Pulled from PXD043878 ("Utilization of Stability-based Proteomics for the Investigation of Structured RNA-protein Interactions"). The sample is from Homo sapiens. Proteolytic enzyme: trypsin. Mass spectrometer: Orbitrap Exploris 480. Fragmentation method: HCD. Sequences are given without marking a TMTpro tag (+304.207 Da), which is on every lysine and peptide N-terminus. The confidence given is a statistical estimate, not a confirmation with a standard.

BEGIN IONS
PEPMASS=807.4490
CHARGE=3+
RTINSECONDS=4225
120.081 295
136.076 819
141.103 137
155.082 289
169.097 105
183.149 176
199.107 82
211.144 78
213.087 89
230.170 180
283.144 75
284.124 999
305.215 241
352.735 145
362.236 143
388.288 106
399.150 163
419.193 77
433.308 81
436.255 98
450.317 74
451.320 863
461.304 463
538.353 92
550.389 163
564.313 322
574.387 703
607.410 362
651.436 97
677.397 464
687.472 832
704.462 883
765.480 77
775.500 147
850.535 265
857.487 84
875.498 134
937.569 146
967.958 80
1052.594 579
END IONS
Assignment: GVILYSDPADYFAPGVK (confidence 0.99)
Mods: only the fixed ones
Formula: C102[13C]14H176N20[15N]4O31
Monoisotopic mass: 2419.3284 Da
Explained intensity: 80%
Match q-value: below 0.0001
Protein: Glutamate carboxypeptidase 2 (FOLH1, Q04609)
Protein positions: 224-240
Order taken from the database: P8-F12
Annotated peaks: 451.320 = y1 | 550.389 = y2 | 607.410 = y3 | 704.462 = y4 | 352.735 = y4 2+ | 775.500 = y5 | 362.236 = b1 | 461.304 = b2 | 574.387 = b3 | 687.472 = b4 | 850.535 = b5 | 937.569 = b6 | 1052.594 = b7 | 433.308 = a2 | 141.103 = PA-CO internal | 155.082 = PG internal | 169.097 = PA internal | 213.087 = DP internal | 284.124 = DPA internal | 399.150 = DPAD internal | 120.081 = F immonium | 136.076 = Y immonium | 305.215 = tag ion